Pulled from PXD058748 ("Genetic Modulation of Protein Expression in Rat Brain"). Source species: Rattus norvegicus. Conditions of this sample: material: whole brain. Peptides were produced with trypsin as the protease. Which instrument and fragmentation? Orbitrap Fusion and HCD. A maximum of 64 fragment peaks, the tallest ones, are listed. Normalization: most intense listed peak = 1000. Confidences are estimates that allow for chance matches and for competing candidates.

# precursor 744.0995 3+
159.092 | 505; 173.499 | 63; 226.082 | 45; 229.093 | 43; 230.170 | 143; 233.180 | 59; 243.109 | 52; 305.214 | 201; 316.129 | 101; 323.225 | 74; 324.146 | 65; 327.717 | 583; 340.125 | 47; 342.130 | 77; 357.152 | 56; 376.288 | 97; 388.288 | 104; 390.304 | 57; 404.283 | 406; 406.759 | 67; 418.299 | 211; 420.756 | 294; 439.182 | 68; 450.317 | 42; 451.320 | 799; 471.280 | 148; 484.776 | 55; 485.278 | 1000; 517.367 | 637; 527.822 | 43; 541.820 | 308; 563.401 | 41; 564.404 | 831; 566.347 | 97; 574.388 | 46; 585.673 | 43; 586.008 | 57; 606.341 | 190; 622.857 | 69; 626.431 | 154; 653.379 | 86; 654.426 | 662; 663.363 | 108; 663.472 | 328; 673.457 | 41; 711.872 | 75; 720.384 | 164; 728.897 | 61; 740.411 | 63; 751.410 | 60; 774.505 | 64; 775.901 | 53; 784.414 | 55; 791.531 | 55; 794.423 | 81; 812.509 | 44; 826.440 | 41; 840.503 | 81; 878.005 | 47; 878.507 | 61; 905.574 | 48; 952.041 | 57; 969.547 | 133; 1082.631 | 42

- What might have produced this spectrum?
  (+304.21)-VIHWELENNQVLK(+304.21) (0.99)

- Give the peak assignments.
    159.092 immonium W
  229.093 internal-NN
  243.109 internal-NQ
  305.214 whole tag
  316.129 internal-WE
  324.146 internal-HW
  327.717 b3 2+
  357.152 internal-NNQ
  376.288 a1
  404.283 b1
  420.756 b4 2+
  451.320 y1
  485.278 b5 2+
  517.367 b2
  541.820 b6 2+
  564.404 y2
  606.341 b7 2+
  622.857 y8-NH3 2+
  626.431 a3
  654.426 b3
  663.363 b8 2+
  663.472 y3
  711.872 b9-NH3 2+
  720.384 b9 2+
  774.505 y4-NH3
  775.901 b10-NH3 2+
  784.414 b10 2+
  791.531 y4
  812.509 a4
  840.503 b4
  905.574 y5
  969.547 b5
  1082.631 b6

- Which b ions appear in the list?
  b1, b2, b3, b4, b5, b6, b7, b8, b9 and b10.

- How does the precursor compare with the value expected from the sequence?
  A theoretical m/z of 744.0995 puts the error at 0.0 ppm.

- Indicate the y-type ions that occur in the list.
  y1, y2, y3, y4 and y5.

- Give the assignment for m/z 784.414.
  The peak at m/z 784.414 is assigned to b10 2+, which represents the first 10 residues (VIHWELENNQ), charge 2+.